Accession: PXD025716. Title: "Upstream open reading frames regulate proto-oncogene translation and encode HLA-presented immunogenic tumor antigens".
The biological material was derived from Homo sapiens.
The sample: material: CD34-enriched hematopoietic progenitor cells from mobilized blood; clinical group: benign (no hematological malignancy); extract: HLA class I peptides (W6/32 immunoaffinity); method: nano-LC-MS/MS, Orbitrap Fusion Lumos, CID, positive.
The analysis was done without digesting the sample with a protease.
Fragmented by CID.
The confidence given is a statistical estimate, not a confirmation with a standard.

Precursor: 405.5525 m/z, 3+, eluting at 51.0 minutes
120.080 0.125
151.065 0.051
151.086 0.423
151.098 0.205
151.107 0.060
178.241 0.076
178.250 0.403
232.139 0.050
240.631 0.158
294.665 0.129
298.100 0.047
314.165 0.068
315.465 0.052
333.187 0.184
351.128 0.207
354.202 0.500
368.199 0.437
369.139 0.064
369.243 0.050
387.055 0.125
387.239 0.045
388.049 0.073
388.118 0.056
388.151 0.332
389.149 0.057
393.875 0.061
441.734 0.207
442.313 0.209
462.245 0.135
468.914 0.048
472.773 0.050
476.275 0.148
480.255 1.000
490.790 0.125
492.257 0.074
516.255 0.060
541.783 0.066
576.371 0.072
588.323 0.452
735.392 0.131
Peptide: RVFQGFFTGR, probability 90%
Modifications: none
Precursor error: +0.0 ppm
Explained intensity: 46%
From protein: Kinesin-like protein KIF20A (KIF20A, O95235)
Protein positions: 466-475
Order not fixed by the main ion series: R1-G5, G9-R10
Marked peaks:
  232.139 y2 +GR
  333.187 y3 +T
  480.255 y4 +F
  240.631 y4++
  314.165 y5++ +F
  588.323 b5
  294.665 b5++
  735.392 b6 +F
  368.199 b6++
  441.734 b7++ +F
  492.257 b8++ +T
  462.245 y4-H2O
  120.080 b2-NH3++